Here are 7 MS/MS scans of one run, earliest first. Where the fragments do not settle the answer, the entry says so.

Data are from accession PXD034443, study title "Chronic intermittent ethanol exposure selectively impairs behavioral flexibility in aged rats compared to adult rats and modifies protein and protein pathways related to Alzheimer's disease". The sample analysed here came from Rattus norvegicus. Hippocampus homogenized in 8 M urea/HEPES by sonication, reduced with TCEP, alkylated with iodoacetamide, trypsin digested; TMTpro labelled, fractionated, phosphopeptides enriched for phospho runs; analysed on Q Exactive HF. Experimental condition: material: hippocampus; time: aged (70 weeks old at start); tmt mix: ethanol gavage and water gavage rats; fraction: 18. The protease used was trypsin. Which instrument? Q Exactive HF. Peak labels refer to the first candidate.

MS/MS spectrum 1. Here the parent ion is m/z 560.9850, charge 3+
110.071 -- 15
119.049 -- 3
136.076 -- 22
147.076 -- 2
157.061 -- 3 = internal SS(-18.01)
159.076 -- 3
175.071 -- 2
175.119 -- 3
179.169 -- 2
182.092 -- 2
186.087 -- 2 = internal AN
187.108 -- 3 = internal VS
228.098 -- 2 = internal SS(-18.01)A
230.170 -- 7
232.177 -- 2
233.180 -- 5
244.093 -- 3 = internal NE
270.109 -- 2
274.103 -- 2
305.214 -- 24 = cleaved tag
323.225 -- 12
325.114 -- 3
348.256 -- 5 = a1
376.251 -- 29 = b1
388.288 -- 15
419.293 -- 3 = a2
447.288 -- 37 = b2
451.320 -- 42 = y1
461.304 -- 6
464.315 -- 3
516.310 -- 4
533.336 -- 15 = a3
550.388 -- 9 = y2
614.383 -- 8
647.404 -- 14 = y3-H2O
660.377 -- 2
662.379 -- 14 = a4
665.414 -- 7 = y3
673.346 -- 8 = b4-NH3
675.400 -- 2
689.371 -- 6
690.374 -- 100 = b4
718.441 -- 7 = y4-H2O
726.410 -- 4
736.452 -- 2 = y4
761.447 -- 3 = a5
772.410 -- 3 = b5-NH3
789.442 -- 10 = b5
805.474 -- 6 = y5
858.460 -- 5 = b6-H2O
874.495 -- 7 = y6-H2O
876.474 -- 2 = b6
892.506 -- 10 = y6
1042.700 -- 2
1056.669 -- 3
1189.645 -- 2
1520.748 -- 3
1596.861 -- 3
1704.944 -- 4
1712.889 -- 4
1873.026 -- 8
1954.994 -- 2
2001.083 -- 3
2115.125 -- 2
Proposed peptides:
  (+304.21)-AANEVSS(-18.01)ADVK(+304.21)	moderate
  (+304.21)-AANEVSSAD(-18.01)VK(+304.21)	very low
Protein: Limbic system-associated membrane protein (Lsamp, Q62813)
Observed mass: 1679.933 Da

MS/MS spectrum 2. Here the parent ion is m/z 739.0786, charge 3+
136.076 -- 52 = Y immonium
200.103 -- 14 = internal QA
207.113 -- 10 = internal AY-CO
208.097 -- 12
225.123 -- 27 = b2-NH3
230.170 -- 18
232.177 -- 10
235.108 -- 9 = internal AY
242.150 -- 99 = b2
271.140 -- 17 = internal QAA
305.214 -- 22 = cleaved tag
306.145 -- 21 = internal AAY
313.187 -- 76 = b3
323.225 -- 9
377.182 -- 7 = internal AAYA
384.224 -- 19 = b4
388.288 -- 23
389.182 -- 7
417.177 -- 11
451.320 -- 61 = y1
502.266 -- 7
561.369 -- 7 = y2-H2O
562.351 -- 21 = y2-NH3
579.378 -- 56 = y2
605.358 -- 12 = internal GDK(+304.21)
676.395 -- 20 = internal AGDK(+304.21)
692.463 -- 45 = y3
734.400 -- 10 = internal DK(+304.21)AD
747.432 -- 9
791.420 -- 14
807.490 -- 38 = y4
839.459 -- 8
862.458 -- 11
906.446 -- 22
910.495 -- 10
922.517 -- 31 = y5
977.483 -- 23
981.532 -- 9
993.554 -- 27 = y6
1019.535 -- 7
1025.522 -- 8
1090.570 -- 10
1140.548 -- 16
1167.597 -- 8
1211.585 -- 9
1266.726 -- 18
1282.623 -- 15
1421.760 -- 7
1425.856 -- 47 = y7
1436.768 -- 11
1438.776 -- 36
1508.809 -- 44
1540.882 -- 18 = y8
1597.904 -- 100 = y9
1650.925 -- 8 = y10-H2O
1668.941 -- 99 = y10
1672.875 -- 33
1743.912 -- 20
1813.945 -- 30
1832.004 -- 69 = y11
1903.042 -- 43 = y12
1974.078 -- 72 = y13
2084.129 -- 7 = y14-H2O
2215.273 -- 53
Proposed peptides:
  LQAAYAGDK(+304.21)ADDIQK(+304.21)	very high
Calculated mass: 2214.2141 Da
Observed mass: 2214.214 Da

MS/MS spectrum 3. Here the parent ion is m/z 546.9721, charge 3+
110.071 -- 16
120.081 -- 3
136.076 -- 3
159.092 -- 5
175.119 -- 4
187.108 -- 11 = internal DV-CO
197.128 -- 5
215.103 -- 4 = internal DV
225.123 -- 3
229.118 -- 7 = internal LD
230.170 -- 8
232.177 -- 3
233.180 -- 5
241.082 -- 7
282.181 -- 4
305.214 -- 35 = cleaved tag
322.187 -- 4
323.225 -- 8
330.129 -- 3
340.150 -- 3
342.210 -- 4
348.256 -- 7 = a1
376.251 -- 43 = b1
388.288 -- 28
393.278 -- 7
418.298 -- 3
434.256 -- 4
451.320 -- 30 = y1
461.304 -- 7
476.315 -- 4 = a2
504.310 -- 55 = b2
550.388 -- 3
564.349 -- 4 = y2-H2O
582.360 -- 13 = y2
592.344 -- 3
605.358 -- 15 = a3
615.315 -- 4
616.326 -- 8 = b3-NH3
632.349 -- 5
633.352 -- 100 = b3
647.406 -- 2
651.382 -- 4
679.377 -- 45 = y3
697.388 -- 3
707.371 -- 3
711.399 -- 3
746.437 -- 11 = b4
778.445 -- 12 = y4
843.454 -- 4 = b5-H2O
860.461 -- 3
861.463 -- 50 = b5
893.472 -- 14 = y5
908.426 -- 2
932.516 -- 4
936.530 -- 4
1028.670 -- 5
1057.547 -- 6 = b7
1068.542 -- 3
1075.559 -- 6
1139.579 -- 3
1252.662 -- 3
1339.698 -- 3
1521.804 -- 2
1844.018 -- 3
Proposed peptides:
  (+304.21)-AQELDVD(-18.01)MK(+304.21)	high
Calculated mass: 1637.8944 Da
Protein: NADH dehydrogenase [ubiquinone] iron-sulfur protein 8, mitochondrial (Ndufs8, A0A8I6AL00)
Observed mass: 1637.894 Da

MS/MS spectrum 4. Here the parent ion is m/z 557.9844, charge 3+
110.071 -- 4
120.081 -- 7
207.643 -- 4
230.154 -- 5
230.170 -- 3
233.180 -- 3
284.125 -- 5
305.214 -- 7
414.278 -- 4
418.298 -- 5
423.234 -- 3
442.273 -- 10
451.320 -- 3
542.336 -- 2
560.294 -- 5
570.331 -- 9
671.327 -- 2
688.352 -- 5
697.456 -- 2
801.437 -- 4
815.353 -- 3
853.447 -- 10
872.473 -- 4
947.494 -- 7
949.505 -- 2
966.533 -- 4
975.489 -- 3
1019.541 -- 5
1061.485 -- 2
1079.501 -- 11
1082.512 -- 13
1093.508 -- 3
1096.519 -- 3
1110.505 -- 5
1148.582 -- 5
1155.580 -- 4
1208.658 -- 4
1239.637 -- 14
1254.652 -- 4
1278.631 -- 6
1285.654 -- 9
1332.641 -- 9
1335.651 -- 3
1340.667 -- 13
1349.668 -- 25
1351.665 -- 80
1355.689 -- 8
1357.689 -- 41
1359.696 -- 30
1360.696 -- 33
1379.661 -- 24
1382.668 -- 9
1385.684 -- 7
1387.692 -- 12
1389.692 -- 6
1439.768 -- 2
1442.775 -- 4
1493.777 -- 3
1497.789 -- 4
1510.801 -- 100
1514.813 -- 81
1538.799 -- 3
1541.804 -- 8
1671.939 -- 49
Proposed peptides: not identified
Observed mass: 1670.931 Da

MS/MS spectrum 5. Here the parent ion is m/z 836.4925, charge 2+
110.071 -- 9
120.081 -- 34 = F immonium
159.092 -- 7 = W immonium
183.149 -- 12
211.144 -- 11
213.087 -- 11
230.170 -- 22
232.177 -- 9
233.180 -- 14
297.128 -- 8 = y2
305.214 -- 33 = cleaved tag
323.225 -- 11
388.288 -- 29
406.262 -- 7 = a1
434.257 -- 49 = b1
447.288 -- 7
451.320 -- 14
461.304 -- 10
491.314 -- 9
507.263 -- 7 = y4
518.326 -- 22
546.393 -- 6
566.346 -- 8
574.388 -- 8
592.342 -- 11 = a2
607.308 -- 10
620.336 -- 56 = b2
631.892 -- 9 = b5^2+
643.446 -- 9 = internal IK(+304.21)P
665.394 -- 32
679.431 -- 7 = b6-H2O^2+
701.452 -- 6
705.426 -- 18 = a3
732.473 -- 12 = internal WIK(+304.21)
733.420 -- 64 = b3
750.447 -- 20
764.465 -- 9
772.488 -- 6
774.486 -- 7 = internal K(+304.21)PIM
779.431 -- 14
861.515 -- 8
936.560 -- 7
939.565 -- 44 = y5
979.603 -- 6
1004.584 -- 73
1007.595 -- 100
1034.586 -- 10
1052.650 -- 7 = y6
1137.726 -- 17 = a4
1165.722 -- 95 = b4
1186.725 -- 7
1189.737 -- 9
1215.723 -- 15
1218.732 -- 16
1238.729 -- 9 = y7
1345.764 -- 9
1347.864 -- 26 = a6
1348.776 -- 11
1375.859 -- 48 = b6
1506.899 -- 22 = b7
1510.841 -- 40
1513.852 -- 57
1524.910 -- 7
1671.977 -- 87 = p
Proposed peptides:
  (+304.21)-EWIK(+304.21)PIMF	very high
Calculated mass: 1670.9715 Da
Protein: Phosphoribosylformylglycinamidine synthase (Pfas, D4AB17)
Observed mass: 1670.970 Da

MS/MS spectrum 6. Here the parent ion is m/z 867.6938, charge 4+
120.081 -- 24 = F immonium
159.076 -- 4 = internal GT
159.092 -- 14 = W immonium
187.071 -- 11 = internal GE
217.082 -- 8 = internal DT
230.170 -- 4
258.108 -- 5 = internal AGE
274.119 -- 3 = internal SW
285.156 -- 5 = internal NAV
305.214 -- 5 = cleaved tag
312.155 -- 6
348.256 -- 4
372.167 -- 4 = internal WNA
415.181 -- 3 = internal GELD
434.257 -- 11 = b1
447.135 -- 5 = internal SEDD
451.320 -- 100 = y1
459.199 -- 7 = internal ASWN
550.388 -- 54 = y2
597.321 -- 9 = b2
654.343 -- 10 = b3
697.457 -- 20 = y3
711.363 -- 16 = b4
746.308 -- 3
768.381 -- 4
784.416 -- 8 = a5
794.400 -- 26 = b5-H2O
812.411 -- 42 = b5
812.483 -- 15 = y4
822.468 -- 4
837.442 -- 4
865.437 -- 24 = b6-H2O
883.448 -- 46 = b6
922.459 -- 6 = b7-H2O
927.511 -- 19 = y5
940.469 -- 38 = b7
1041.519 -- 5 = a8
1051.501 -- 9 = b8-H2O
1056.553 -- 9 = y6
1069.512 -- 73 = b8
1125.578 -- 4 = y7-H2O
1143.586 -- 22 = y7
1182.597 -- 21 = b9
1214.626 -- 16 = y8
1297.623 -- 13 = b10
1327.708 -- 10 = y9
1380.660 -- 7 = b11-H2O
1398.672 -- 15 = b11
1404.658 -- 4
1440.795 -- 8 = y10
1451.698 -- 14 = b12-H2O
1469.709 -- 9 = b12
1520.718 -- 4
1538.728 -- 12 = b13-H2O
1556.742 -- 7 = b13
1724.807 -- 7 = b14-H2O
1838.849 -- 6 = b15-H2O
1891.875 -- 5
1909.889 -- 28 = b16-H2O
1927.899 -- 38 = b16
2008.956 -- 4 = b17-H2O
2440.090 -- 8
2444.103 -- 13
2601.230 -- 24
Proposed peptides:
  (+304.21)-EYGGTAGELDTASWNAVLLASEDDFVK(+304.21) selected as M+1	very high
Calculated mass: 3465.7437 Da
Protein: Similar to 3110080A02Rik protein (Predicted) (Ttpal, A6JX39)
Observed mass: 3466.746 Da (M+1 peak)

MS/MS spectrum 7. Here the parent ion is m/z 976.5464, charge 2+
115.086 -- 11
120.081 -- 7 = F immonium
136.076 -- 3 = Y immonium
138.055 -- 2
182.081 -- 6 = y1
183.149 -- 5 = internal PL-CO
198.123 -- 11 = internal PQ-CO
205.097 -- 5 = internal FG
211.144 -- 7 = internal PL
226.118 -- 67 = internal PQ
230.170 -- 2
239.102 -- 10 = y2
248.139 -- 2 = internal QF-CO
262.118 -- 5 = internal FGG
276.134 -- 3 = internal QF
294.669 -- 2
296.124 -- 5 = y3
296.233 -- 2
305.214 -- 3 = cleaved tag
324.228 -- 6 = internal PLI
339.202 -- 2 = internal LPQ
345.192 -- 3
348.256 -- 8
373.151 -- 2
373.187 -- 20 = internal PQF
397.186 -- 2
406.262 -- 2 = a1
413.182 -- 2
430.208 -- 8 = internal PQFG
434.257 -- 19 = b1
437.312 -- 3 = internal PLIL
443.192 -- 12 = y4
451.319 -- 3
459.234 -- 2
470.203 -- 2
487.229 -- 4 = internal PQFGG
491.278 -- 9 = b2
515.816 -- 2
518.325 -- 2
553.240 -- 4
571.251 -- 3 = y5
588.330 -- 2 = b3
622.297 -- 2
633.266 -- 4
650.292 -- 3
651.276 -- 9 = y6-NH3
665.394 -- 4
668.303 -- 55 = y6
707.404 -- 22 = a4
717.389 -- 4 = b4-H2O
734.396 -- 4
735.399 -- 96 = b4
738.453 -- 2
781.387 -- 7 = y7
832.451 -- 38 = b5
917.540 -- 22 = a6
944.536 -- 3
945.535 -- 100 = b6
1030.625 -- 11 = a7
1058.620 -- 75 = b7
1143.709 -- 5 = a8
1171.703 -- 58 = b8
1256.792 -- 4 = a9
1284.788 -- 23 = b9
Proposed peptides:
  (+304.21)-EGPFPLILLPQFGGY	very high
Calculated mass: 1951.0780 Da
Protein: Rap1 GTPase-activating protein (Rap1gap, A0A8I5ZN32)
Observed mass: 1951.078 Da